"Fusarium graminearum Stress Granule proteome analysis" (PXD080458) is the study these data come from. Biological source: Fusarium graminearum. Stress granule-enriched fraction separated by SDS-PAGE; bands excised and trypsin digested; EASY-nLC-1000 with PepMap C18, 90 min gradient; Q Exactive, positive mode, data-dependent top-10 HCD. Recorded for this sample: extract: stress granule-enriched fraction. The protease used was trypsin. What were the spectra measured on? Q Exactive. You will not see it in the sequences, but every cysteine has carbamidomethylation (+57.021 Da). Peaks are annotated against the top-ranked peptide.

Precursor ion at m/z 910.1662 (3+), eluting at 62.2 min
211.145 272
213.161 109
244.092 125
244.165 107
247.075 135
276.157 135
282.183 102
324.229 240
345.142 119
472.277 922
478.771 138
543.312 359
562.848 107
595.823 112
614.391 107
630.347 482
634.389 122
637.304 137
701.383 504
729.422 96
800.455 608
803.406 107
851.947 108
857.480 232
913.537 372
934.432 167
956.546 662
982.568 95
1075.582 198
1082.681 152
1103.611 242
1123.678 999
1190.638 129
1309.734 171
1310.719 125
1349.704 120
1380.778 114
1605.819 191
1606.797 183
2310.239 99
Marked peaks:
276.157: y2
472.277: y4
543.312: y5
630.347: y6
701.383: y7
800.455: y8
913.537: y9
1123.678: y11
1309.734: y13
1380.778: y14
614.391: b6
729.422: b7
857.480: b8
956.546: b9
478.771: b9++
1103.611: b10
1190.638: b11
595.823: b11++
1605.819: b16
803.406: b16++
851.947: b17++
211.145: internal PI
213.161: internal LV
244.092: internal DQ
282.183: internal API
324.229: internal PIL
345.142: internal SAAD
Putative IDs: {"KLSATIDQVFSSAADAPILVASAPVEK": "99%"}
Modified residues: none | Molecular formula: C122H202N30O40 | Precursor mass error: +2.7 ppm | Share of listed intensity explained: 82% | Bond coverage: 17 of 26 | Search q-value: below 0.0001